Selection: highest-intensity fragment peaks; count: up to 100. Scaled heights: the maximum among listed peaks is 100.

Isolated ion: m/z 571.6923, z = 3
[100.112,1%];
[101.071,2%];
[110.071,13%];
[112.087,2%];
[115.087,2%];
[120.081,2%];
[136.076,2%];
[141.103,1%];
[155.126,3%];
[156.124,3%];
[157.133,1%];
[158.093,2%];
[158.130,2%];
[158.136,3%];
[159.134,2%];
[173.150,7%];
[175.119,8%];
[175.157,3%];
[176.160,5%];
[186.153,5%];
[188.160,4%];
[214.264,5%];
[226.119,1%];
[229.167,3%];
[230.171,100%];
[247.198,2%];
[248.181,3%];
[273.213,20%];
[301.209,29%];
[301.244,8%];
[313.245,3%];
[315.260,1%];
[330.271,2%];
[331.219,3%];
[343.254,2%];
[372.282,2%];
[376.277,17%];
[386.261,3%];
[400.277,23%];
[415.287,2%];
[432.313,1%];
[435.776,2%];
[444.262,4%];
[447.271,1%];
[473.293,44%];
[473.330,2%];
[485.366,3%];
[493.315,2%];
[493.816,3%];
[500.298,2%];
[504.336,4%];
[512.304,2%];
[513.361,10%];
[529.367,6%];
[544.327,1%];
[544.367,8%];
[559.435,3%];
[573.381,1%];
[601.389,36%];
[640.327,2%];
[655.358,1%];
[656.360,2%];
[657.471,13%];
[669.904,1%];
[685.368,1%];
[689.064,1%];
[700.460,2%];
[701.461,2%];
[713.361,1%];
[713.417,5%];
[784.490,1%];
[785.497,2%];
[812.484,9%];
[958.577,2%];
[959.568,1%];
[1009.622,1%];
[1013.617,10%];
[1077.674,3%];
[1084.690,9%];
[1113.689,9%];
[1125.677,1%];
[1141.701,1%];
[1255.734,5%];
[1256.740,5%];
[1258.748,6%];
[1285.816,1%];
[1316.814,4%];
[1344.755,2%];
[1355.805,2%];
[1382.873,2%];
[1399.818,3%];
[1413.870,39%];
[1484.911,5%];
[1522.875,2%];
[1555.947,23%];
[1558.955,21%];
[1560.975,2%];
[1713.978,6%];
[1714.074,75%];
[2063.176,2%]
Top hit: (tmt)-APGGGSK(tmt)VPQK(tmt) (near certain, 99%)
Modifications: a TMT 6/10/11-plex tag on the N-terminus, a TMT 6/10/11-plex tag on K7 and a TMT 6/10/11-plex tag on K11
Chemical formula: C68[13C]12H136N17[15N]3O20
Theoretical neutral mass: 1712.0553 Da
Precursor error: -0.2 ppm
Explained intensity: 32%
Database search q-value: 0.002
Protein: Nucleophosmin (NPM1, P06748)
Position in protein: 144-154
Cleavage: one end was not made by the enzyme
Residues the ladder does not order: P2-G4, G5-S6
Annotation: 101.071 imm Q, 230.171 cleaved tag, 273.213 a1, 301.209 b1, 376.277 y1, 504.336 y2, 512.304 b4, 529.367 y5^2, 601.389 y3, 656.360 b6, 700.460 y4, 1013.617 b7

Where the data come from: The sample was taken from Homo sapiens. Conditions of this sample: strain: iPSC line with NKX2-1 GFP and SFTPC tdTomato reporters; material: iPSC-derived alveolar epithelial type 2 cells; genotype: doxycycline-inducible KRAS G12D in AAVS1; extract: whole proteome; tmt mix: doxycycline vs vehicle. Proteins were subjected to digestion with trypsin. Recorded on Q Exactive HF-X. Where isotope peaks gave a fragment's charge, it was converted to its singly charged m/z.